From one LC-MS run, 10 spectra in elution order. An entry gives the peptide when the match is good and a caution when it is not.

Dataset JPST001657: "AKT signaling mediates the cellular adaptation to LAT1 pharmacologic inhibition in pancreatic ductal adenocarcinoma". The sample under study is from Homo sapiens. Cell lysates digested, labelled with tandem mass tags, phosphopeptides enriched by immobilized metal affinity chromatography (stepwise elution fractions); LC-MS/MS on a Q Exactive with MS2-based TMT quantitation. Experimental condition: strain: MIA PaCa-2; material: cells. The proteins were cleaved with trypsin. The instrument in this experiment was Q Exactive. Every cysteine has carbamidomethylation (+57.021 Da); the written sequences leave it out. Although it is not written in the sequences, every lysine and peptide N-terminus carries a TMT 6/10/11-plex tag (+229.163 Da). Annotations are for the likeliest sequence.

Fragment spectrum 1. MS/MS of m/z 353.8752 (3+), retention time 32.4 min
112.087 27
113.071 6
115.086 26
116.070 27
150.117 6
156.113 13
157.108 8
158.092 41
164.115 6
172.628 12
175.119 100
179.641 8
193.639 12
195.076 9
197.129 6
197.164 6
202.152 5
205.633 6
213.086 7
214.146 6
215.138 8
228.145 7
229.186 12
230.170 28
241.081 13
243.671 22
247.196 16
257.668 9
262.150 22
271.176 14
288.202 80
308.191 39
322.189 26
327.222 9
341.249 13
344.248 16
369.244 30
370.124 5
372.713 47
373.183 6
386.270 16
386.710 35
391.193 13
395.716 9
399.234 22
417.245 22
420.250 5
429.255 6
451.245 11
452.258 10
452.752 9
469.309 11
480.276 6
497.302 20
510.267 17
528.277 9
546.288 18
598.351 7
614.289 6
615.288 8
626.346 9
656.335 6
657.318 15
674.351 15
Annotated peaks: 175.12 [y1], 288.20 [y2], 417.25 [y3], 674.35 [y6], 386.27 [b1], 193.64 [b1²⁺], 322.19 [b4²⁺], 386.71 [b5²⁺], 157.11 [y1-H2O], 158.09 [y1-NH3], 271.18 [y2-NH3], 399.23 [y3-H2O], 528.28 [y5-NH3], 656.34 [y6-H2O], 657.32 [y6-NH3], 497.30 [b2-H2O], 626.35 [b4-NH3], 112.09 [R-NH3 immonium], 230.17 [whole tag]
Candidates, best first: {"REGAEIR": 0.50}
Measured neutral mass: 1058.604 Da

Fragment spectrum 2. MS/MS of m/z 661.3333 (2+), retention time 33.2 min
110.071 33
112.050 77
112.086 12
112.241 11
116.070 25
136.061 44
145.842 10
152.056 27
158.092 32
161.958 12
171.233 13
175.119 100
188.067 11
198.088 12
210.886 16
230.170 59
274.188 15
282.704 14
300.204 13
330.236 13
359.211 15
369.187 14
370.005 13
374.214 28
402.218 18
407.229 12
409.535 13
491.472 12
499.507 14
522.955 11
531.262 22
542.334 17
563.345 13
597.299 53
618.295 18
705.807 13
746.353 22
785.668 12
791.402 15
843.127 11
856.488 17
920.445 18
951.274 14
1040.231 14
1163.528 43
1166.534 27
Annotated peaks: 175.12 [y1], 274.19 [y2], 791.40 [y7], 920.45 [y8], 402.22 [b2], 531.26 [b3], 618.30 [b4], 746.35 [b5], 158.09 [y1-NH3], 112.09 [R-NH3 immonium], 230.17 [whole tag]
Candidates, best first: {"GDESQSQSVR": 0.75}
Measured neutral mass: 1320.652 Da

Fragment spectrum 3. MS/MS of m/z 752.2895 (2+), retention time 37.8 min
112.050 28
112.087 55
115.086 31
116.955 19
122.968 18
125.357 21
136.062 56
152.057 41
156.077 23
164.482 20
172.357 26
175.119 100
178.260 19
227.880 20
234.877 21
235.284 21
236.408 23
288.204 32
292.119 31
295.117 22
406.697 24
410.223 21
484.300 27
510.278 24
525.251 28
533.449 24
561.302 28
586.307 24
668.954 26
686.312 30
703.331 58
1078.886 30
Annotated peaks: nothing assigned
Candidates, best first: no reliable match
Measured neutral mass: 1502.564 Da

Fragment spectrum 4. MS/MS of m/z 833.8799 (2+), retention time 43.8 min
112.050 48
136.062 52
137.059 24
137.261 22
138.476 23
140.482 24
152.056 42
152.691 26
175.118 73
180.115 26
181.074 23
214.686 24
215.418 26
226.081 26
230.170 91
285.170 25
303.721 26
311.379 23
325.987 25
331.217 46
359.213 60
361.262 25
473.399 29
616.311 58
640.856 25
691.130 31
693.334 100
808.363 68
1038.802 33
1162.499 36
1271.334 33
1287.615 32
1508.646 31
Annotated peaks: 175.12 [y1], 693.33 [y6], 808.36 [y7], 359.21 [b1], 616.31 [b3], 1162.50 [b8], 331.22 [a1], 230.17 [whole tag]
Candidates, best first: {"EQEQDDSTVACR": 0.85}
Modified residues: only the fixed ones
Backbone bonds with an ion: 6 of 11
Protein: Lysine-specific demethylase 3B (KDM3B, Q7LBC6)
Location: 927-938
Protein's organism: Homo sapiens
Measured neutral mass: 1665.745 Da

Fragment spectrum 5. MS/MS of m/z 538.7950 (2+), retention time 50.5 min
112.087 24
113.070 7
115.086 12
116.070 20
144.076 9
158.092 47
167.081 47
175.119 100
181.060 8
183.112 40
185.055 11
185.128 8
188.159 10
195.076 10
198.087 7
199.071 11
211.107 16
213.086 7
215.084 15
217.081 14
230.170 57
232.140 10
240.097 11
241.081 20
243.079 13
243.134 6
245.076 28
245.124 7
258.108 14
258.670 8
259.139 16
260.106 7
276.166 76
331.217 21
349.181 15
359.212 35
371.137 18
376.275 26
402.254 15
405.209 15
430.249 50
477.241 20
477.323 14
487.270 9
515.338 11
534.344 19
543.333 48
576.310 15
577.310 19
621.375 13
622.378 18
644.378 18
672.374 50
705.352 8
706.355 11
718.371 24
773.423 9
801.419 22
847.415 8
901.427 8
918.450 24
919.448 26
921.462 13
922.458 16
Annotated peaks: 175.12 [y1], 276.17 [y2], 405.21 [y3], 718.37 [y6], 359.21 [b1], 430.25 [b2], 543.33 [b3], 672.37 [b4], 801.42 [b5], 158.09 [y1-NH3], 259.14 [y2-NH3], 331.22 [a1], 402.25 [a2], 515.34 [a3], 644.38 [a4], 773.42 [a5], 185.13 [internal AL], 243.13 [internal LE], 112.09 [R-NH3 immonium], 230.17 [whole tag]
Candidates, best first: {"EALEETR": 0.80}
Measured neutral mass: 1075.575 Da

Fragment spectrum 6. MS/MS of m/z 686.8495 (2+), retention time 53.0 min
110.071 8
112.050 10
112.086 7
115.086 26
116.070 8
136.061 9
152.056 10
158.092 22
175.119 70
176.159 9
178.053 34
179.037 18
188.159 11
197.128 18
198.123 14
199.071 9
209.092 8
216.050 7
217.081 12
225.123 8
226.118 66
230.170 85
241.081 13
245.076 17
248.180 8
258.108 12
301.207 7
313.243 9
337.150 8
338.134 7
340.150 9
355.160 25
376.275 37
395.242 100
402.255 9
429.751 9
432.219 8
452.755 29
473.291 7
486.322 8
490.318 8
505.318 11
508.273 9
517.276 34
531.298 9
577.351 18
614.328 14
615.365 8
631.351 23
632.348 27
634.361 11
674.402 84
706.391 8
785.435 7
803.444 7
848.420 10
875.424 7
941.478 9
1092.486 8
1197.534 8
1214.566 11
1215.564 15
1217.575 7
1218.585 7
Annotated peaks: nothing assigned
Candidates, best first: unknown
Measured neutral mass: 1371.684 Da

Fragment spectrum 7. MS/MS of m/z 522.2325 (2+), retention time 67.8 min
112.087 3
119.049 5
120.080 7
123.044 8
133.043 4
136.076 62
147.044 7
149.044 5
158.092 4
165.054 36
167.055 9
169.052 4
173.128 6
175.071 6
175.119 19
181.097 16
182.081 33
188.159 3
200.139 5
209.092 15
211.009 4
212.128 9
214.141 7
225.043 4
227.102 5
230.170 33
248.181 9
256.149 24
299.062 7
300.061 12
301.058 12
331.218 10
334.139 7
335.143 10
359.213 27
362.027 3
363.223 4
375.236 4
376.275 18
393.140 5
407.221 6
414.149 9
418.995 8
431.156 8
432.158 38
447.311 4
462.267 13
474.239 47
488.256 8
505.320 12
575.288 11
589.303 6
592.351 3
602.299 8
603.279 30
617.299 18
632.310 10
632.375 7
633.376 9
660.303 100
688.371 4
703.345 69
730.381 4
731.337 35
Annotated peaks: 182.08 [y1], 359.21 [b1], 474.24 [b2], 603.28 [b3], 660.30 [b4], 731.34 [b5], 331.22 [a1], 575.29 [a3], 632.31 [a4], 703.35 [a5], 136.08 [Y immonium], 230.17 [whole tag]
Candidates, best first: {"EDEGAMY": 0.85}
Modified residues: only the fixed ones
Backbone bonds with an ion: 6 of 6
Protein: Uncharacterized protein C15orf61 (C15orf61, A6NNL5)
Location: 151-157
Protein's organism: Homo sapiens
Measured neutral mass: 1042.450 Da

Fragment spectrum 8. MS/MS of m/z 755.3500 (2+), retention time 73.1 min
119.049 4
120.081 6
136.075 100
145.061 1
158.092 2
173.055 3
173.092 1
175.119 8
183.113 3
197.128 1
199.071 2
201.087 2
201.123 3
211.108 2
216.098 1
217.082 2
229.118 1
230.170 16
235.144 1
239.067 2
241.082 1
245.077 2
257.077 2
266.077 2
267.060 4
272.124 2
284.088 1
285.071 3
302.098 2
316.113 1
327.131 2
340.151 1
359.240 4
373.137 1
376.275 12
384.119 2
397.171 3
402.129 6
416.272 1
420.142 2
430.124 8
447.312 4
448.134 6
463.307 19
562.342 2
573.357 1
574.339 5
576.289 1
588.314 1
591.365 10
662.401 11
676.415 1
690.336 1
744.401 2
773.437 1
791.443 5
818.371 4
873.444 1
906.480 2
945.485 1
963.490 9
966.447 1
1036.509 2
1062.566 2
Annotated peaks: nothing assigned
Candidates, best first: none found
Measured neutral mass: 1508.685 Da

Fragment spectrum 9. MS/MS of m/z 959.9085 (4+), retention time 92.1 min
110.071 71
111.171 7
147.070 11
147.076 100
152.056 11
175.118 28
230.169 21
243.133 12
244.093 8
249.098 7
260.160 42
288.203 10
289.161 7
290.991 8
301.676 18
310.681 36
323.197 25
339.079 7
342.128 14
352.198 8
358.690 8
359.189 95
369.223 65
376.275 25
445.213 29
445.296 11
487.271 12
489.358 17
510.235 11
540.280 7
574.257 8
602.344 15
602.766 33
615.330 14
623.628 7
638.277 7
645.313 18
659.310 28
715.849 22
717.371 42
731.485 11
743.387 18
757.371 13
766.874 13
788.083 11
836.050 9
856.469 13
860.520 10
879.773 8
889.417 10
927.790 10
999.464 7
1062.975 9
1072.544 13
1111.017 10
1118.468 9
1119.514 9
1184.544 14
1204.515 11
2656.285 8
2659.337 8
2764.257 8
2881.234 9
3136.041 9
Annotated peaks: 147.08 [y1], 260.16 [y2], 602.34 [b3], 301.68 [b3²⁺], 717.37 [b4], 359.19 [b4²⁺], 889.42 [b6], 445.21 [b6²⁺], 574.26 [b8²⁺], 1204.52 [b9], 602.77 [b9²⁺], 659.31 [b10²⁺], 715.85 [b11²⁺], 243.13 [y2-NH3], 757.37 [b5-NH3], 1062.98 [b17-H3PO4²⁺], 1119.51 [b18-H3PO4²⁺], 244.09 [internal QD], 110.07 [H immonium], 230.17 [whole tag]
Candidates, best first: {"TRDDGDEEGLLT(+79.97)HSEEELEHSQDTDADDGALQ": 0.80, "TRDDGDEEGLLTHS(+79.97)EEELEHSQDTDADDGALQ": 0.10}
Protein: RNA-binding protein Raly (RALY, Q9UKM9)
Location: 275-306
Protein's organism: Homo sapiens
Measured neutral mass: 3835.605 Da

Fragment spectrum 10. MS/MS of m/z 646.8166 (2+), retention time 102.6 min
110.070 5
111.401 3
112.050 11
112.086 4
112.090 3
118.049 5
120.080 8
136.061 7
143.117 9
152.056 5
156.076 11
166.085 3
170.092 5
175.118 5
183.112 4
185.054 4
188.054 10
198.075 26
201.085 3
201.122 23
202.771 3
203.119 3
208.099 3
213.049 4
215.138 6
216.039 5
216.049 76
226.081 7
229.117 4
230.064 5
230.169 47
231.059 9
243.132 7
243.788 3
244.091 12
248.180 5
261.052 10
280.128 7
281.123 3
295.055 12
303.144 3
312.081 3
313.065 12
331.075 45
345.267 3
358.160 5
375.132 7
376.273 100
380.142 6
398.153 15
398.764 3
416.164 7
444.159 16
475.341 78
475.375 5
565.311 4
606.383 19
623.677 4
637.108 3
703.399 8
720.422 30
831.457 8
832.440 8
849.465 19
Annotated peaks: nothing assigned
Candidates, best first: unidentified
Measured neutral mass: 1291.619 Da